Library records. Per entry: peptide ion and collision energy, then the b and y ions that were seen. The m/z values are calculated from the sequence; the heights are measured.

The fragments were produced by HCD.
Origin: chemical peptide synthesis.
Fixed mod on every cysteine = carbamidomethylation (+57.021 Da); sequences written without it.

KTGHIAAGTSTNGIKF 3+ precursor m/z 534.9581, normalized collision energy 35
166.086	100	y1
212.619	4	b4++
269.161	19	b5++
294.181	49	y2
304.679	25	b6++
340.198	11	b7++
368.709	9	b8++
424.230	81	b4
464.287	6	y4
537.314	14	b5
578.330	21	y5
598.805	8	b13++
608.352	14	b6
679.377	18	y6
679.389	18	b7
719.394	6	b15++
736.410	10	b8
737.886	8	y15++
766.409	15	y7
837.458	5	b9
867.457	8	y8
924.479	18	y9
924.490	18	b10
995.516	13	y10
1066.553	5	y11

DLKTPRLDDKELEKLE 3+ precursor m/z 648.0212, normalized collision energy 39
148.060	100	y1
229.118	37	b2
261.145	78	y2
357.213	11	b3
389.239	67	y3
458.261	27	b4
470.267	9	b8++
502.269	9	y8++
518.282	16	y4
527.780	7	b9++
555.314	7	b5
631.366	12	y5
656.349	24	b11++
711.415	59	b6
742.901	18	y12++
777.412	11	b13++
793.425	28	y13++
857.473	10	y14++
939.526	30	b8
1054.553	15	b9

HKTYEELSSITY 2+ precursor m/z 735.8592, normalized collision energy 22
182.081	7	y1
266.161	4	b2
283.129	69	y2
367.209	1	b3
396.213	4	y3
451.224	1	b7++
483.245	3	y4
494.740	3	b8++
530.272	2	b4
538.256	22	b9++
570.277	6	y5
594.798	37	b10++
645.322	100	b11++
659.315	4	b5
683.361	3	y6
788.357	5	b6
812.404	2	y7
901.441	13	b7
988.473	10	b8
1075.505	10	b9
1188.589	32	b10
1205.557	1	y10
1289.637	3	b11

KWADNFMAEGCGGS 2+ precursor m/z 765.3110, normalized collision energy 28
106.050	24	y1
163.071	23	y2
220.093	22	y3
315.182	20	b2
380.123	45	y4
386.219	23	b3
437.145	53	y5
482.721	22	b8++
501.246	22	b4
547.242	27	b9++
566.188	23	y6
637.225	41	y7
762.357	49	b6
768.265	27	y8
893.397	100	b7
964.435	81	b8
1093.477	94	b9
1150.499	29	b10
1310.529	30	b11

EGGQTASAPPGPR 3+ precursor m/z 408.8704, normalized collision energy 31
175.119	18	y1
213.627	7	y4++
262.153	37	y5++
272.172	9	y2
329.193	11	y3
426.246	100	y4
523.299	40	y5
681.368	7	y7

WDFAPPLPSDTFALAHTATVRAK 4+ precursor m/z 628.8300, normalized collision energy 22
147.113	1	y1
302.114	6	b2
374.251	1	y3
429.251	1	y12+++
442.259	1	y8++
449.182	3	b3
462.933	1	y13+++
477.778	1	y9++
520.219	8	b4
534.320	1	y10++
562.637	100	y16+++
569.838	3	y11++
574.367	1	y5
600.332	1	y17+++
617.272	18	b5
632.683	1	y18+++
643.372	4	y12++
645.404	1	y6
665.034	33	y19+++
688.713	3	y20+++
693.896	3	y13++
714.325	15	b6
737.736	1	y21+++
746.452	1	y7
751.410	4	y14++
789.402	1	b22+++
794.926	6	y15++
827.409	22	b7
843.452	73	y16++
883.511	1	y8
899.994	2	y17++
948.521	2	y18++
954.548	1	y9
997.047	1	y19++
1067.632	1	y10
1227.568	1	b11

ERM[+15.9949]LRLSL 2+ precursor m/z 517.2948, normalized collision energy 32
132.102	32	y1
219.134	55	y2
286.151	17	b2
332.218	5	y3
351.689	27	b5++
408.231	7	b6++
433.186	5	b3
451.747	34	b7++
452.773	100	y7++
488.319	20	y4
546.270	4	b4
601.403	28	y5
748.439	20	y6

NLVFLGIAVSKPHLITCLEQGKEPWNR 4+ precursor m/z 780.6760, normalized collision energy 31
175.119	24	y1
228.134	100	b2
327.203	96	b3
474.271	17	b4
572.281	47	y9++
572.294	47	y4
660.004	6	y16+++
701.337	15	y5
731.713	7	y18+++
764.735	19	y19+++
788.414	37	y20+++
826.109	11	y21+++
829.432	7	y6
845.116	55	y22+++
872.446	8	y14++
882.811	34	y23+++
886.453	22	y7
931.834	43	y24+++
964.857	27	y25+++
989.502	50	y16++
1014.512	15	y8
1053.549	13	y17++
1097.065	32	y18++
1146.599	16	y19++
1182.118	28	y20++
1267.171	11	y22++

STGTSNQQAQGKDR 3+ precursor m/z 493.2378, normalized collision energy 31
175.119	10	y1
189.087	25	b2
290.146	5	y2
401.712	3	y7++
465.741	6	y8++
475.262	13	y4
522.763	10	y9++
566.279	37	y10++
603.321	10	y5
616.803	17	y11++
645.313	100	y12++
674.358	20	y6
695.837	5	y13++
802.417	10	y7
930.475	4	y8

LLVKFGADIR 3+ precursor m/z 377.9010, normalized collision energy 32
175.119	11	y1
227.175	5	b2
288.203	100	y2
339.682	1	y6++
403.230	4	y3
403.730	13	y7++
453.264	2	y8++
474.267	2	y4
509.806	1	y9++
531.289	29	y5
678.357	82	y6
806.452	19	y7
905.520	1	y8

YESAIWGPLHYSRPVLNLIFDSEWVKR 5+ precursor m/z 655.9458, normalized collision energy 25
175.119	3	y1
293.113	100	b2
294.684	6	y4++
303.214	2	y2
359.206	1	y5++
380.145	13	b3
402.282	4	y3
402.722	15	y6++
451.182	7	b4
460.235	2	y7++
533.769	9	y8++
564.266	5	b5
588.362	7	y4
590.311	2	y9++
653.699	2	y16+++
662.007	1	b17+++
699.702	2	b18+++
703.875	1	y11++
717.404	2	y5
750.346	2	b6
753.739	8	y18+++
791.434	2	y19+++
804.436	4	y6
807.367	1	b7
823.785	17	y20+++
842.792	46	y21+++
858.478	1	y14++
904.818	50	y22+++
919.463	4	y7
942.513	7	y23+++
966.192	1	y24+++
992.507	1	b17++
1049.049	2	b18++
1061.576	1	y17++
1066.532	7	y8
1179.616	1	y9

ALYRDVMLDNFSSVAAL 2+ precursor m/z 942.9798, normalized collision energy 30
132.102	16	y1
185.128	9	b2
203.139	23	y2
274.176	14	y3
373.245	3	y4
481.760	11	b8++
504.293	10	b4
539.273	22	b9++
596.295	46	b10++
619.320	19	b5
669.829	89	b11++
713.345	10	b12++
718.388	45	b6
756.861	4	b13++
849.429	90	b7
962.513	82	b8
1077.540	89	b9
1191.583	100	b10
1338.651	26	b11
1425.683	14	b12
1512.715	20	b13
1611.784	8	b14
1682.821	3	b15

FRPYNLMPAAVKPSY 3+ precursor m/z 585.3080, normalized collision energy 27
182.081	19	y1
269.113	1	y2
304.177	1	b2
339.672	8	b5++
366.166	6	y3
396.214	31	b6++
416.732	100	y8++
461.734	13	b7++
482.252	4	y9++
494.261	10	y4
510.260	2	b8++
564.293	9	b4
593.329	5	y5
664.366	12	y6
678.336	26	b5
735.404	12	y7
786.921	7	b14++
791.420	71	b6
832.456	78	y8
922.460	44	b7
963.497	1	y9

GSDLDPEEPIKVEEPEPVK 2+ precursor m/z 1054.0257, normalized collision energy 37
145.061	4	b2
147.113	32	y1
246.181	14	y2
260.088	42	b3
343.234	100	y3
373.172	6	b4
472.277	3	y4
488.199	9	b5
527.793	3	y9++
569.329	52	y5
585.251	4	b6
632.861	5	y11++
698.372	10	y6
714.294	5	b7
810.430	19	y14++
827.415	15	y7
843.337	9	b8
924.485	2	y16++
926.483	21	y8
1054.578	21	y9
1167.662	5	y10
1264.715	33	y11
1280.637	1	b12
1393.757	5	y12
1522.800	3	y13
1538.722	2	b14
1619.853	12	y14